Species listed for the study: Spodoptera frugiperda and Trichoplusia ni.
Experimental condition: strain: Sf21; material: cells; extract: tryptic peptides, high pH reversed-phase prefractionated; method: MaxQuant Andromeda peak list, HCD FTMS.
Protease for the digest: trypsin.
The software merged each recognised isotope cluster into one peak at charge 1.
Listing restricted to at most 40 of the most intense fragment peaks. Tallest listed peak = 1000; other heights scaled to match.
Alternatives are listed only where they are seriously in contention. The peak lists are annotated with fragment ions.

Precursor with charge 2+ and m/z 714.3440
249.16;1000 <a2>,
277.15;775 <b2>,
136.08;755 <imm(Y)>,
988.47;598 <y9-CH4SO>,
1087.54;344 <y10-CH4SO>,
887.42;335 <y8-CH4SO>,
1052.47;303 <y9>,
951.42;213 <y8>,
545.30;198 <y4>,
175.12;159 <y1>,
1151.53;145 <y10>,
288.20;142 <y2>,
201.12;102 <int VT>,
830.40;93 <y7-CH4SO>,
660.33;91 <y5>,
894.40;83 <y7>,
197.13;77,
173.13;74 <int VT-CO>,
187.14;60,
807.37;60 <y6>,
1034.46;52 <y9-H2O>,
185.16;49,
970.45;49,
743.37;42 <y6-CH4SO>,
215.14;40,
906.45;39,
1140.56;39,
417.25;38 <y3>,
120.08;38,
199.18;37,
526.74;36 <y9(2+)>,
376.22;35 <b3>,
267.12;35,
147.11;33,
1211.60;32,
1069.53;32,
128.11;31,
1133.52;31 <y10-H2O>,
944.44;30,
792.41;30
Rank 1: YLVTGSM[Oxidation]DQELR (99%)
Modifications: oxidation on M7
Elemental formula: C60H98N16O22S
Calculated monoisotopic mass: 1426.6762 Da
Intensity explained: 90%
Bond coverage: 10 of 11
Observed mass: 1426.673 Da